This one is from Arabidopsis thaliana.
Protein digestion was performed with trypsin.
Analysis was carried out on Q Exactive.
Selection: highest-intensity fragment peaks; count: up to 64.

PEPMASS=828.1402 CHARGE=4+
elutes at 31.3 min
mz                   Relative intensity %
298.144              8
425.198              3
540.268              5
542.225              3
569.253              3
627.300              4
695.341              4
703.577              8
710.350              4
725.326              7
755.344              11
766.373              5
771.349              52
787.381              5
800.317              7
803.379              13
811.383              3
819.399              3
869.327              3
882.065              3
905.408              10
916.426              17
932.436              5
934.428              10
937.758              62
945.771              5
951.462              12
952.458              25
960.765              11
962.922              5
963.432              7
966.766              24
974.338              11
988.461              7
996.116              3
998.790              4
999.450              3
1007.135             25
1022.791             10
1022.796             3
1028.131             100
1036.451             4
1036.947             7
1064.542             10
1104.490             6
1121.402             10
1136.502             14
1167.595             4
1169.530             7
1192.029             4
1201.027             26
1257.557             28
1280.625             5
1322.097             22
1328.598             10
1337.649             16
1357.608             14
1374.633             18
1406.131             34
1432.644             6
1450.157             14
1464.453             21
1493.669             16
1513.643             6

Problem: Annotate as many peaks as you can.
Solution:
PAE internal: 298.144
PAELE internal: 540.268
y5: 542.225
PAELES internal: 627.300
y27++++: 771.349
y7: 800.317
y28++++: 803.379
y23+++: 905.408
y15++: 934.428
y24+++: 937.758
y16++: 962.922
y16++ M+1: 963.432
y25+++: 966.766
y8: 974.338
y27+++: 1028.131
y17++: 1036.451
y17++ M+1: 1036.947
y9: 1121.402
y19++: 1136.502
y20-H2O++: 1192.029
y20++: 1201.027
y21++: 1257.557
y22++: 1322.097
y23++: 1357.608
y24++: 1406.131
y12: 1513.643

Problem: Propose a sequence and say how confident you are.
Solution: {"VKPSSPAELESLM[+15.9949]GPKEYTKFC[+71.0371]EEEDAAH": 0.85}